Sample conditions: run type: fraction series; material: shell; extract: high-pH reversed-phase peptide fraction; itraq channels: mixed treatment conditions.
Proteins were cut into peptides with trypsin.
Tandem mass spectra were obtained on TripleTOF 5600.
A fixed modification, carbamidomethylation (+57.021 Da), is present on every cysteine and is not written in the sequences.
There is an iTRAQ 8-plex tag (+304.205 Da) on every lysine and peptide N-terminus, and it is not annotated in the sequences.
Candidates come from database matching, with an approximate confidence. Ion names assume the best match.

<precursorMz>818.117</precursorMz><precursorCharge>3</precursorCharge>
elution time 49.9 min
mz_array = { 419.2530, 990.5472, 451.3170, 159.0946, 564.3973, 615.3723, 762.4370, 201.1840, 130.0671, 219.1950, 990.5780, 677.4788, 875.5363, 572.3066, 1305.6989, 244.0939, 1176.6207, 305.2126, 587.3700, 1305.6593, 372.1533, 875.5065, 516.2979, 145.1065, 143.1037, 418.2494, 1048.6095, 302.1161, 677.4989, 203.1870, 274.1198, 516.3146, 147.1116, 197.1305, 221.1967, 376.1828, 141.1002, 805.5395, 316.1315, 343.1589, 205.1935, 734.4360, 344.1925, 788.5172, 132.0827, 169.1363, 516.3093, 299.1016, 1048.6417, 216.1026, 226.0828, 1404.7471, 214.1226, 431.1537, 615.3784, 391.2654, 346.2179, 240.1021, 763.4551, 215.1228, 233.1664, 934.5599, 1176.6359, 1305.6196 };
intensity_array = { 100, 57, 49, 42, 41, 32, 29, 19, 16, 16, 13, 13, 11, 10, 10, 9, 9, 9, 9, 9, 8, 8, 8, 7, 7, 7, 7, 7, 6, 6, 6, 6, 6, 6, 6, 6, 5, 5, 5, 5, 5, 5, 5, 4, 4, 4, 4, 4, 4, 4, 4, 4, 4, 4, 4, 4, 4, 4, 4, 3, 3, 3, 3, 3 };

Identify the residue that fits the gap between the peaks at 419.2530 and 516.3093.
The interval measures 97.0563 and matches proline (P), residue mass 97.0528.

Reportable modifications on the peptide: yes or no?
Nope.

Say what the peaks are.
* 451.3170 = y1 +K
* 564.3973 = y2 +L
* 677.4788 = y3 +L
* 805.5395 = y4 +Q
* 1048.6417 = y6 +NE
* 419.2530 = b1 +N
* 516.3093 = b2 +P
* 615.3784 = b3 +V
* 762.4370 = b4 +F
* 875.5363 = b5 +L
* 990.5472 = b6 +D
* 1176.6359 = b7 +W
* 1305.6593 = b8 +E
* 1404.7471 = b9 +V
* 788.5172 = y4-NH3
* 391.2654 = a1
* 226.0828 = internal NE-H2O
* 244.0939 = internal NE
* 343.1589 = internal EVN
* 344.1925 = internal PVF
* 376.1828 = internal FLD
* 431.1537 = internal DWE
* 572.3066 = internal PVFLD
* 159.0946 = W immonium
* 305.2126 = whole tag

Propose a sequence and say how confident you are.
NPVFLDWEVNEQLLK, 99%